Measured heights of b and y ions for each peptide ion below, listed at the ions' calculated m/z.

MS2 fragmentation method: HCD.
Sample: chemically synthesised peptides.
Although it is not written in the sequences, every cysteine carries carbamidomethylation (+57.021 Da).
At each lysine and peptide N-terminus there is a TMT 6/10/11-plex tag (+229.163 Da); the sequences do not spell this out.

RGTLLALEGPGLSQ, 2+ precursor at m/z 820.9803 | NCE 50
mz 147.076 abund 100 (y1)
mz 234.108 abund 71 (y2)
mz 386.271 abund 67 (b1)
mz 443.293 abund 7 (b2)
mz 477.819 abund 22 (b7^2)
mz 501.267 abund 2 (y5)
mz 542.340 abund 14 (b8^2)
mz 544.340 abund 20 (b3)
mz 570.851 abund 9 (b9^2)
mz 657.424 abund 44 (b4)
mz 770.509 abund 56 (b5)
mz 841.546 abund 52 (b6)
mz 954.630 abund 9 (b7)
mz 1083.672 abund 14 (b8)
mz 1140.694 abund 9 (b9)

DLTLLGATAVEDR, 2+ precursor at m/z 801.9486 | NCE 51
mz 175.119 abund 62 (y1)
mz 290.146 abund 20 (y2)
mz 345.197 abund 100 (b1)
mz 419.188 abund 3 (y3)
mz 458.281 abund 32 (b2)
mz 518.257 abund 2 (y4)
mz 559.329 abund 44 (b3)
mz 589.294 abund 2 (y5)
mz 672.413 abund 30 (b4)
mz 785.497 abund 6 (b5)
mz 818.400 abund 1 (y8)
mz 842.518 abund 9 (b6)
mz 913.556 abund 2 (b7)

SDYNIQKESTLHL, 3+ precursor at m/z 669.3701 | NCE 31
mz 269.161 abund 71 (y2)
mz 432.229 abund 14 (b2)
mz 654.372 abund 21 (b7^2)
mz 709.335 abund 29 (b4)
mz 718.893 abund 21 (b8^2)
mz 762.409 abund 21 (b9^2)
mz 812.933 abund 93 (b10^2)
mz 822.419 abund 7 (b5)
mz 869.475 abund 100 (b11^2)
mz 1184.684 abund 14 (y8)

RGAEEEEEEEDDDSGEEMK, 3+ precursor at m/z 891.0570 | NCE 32
mz 322.190 abund 7 (b4^2)
mz 376.276 abund 36 (y1)
mz 386.271 abund 4 (b1)
mz 386.711 abund 7 (b5^2)
mz 451.232 abund 14 (b6^2)
mz 507.316 abund 39 (y2)
mz 515.754 abund 21 (b7^2)
mz 580.275 abund 32 (b8^2)
mz 636.359 abund 39 (y3)
mz 643.372 abund 4 (b4)
mz 644.796 abund 39 (b9^2)
mz 709.318 abund 36 (b10^2)
mz 765.401 abund 18 (y4)
mz 766.831 abund 64 (b11^2)
mz 772.415 abund 4 (b5)
mz 822.423 abund 39 (y5)
mz 824.345 abund 57 (b12^2)
mz 881.858 abund 100 (b13^2)
mz 901.458 abund 7 (b6)
mz 909.455 abund 46 (y6)
mz 925.374 abund 25 (b14^2)
mz 953.885 abund 18 (b15^2)
mz 1018.406 abund 25 (b16^2)
mz 1024.482 abund 25 (y7)
mz 1030.500 abund 7 (b7)
mz 1082.927 abund 21 (b17^2)
mz 1139.509 abund 21 (y8)
mz 1148.448 abund 7 (b18^2)
mz 1159.543 abund 7 (b8)
mz 1254.536 abund 14 (y9)
mz 1288.585 abund 7 (b9)
mz 1383.578 abund 7 (y10)
mz 1417.628 abund 4 (b10)
mz 1512.621 abund 4 (y11)
mz 1532.655 abund 4 (b11)

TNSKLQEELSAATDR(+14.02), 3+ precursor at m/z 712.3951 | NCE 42
mz 189.135 abund 100 (y1)
mz 304.162 abund 5 (y2)
mz 331.218 abund 13 (b1)
mz 405.209 abund 4 (y3)
mz 445.279 abund 24 (b4^2)
mz 476.246 abund 4 (y4)
mz 501.821 abund 18 (b5^2)
mz 532.293 abund 7 (b3)
mz 547.283 abund 6 (y5)
mz 565.850 abund 16 (b6^2)
mz 630.372 abund 19 (b7^2)
mz 634.315 abund 15 (y6)
mz 694.893 abund 30 (b8^2)
mz 747.400 abund 12 (y7)
mz 751.435 abund 10 (b9^2)
mz 794.951 abund 12 (b10^2)
mz 830.470 abund 6 (b11^2)
mz 845.962 abund 4 (y13^2)
mz 865.988 abund 3 (b12^2)
mz 876.442 abund 11 (y8)
mz 902.984 abund 3 (y14^2)
mz 974.025 abund 5 (b14^2)
mz 1005.485 abund 7 (y9)
mz 1133.543 abund 7 (y10)
mz 1246.627 abund 8 (y11)

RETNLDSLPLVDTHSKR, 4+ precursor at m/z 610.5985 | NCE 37
mz 175.119 abund 34 (y1)
mz 258.161 abund 3 (b2^2)
mz 310.208 abund 6 (y3^2)
mz 365.706 abund 11 (b4^2)
mz 378.738 abund 3 (y4^2)
mz 422.248 abund 6 (b5^2)
mz 427.921 abund 9 (y9^3)
mz 429.261 abund 100 (y5^2)
mz 479.761 abund 83 (b6^2)
mz 486.775 abund 11 (y6^2)
mz 523.277 abund 40 (b7^2)
mz 536.309 abund 20 (y7^2)
mz 579.819 abund 29 (b8^2)
mz 592.851 abund 20 (y8^2)
mz 628.346 abund 11 (b9^2)
mz 641.377 abund 100 (y9^2)
mz 684.888 abund 9 (b10^2)
mz 685.374 abund 9 (y16^3)
mz 697.919 abund 6 (y10^2)
mz 730.405 abund 3 (b4)
mz 734.422 abund 3 (b11^2)
mz 741.435 abund 20 (y11^2)
mz 755.758 abund 6 (b16^3)
mz 791.936 abund 17 (b12^2)
mz 798.949 abund 6 (y12^2)
mz 857.515 abund 3 (y5)
mz 958.516 abund 11 (b6)
mz 1027.558 abund 6 (y16^2)
mz 1045.548 abund 9 (b7)
mz 1158.632 abund 6 (b8)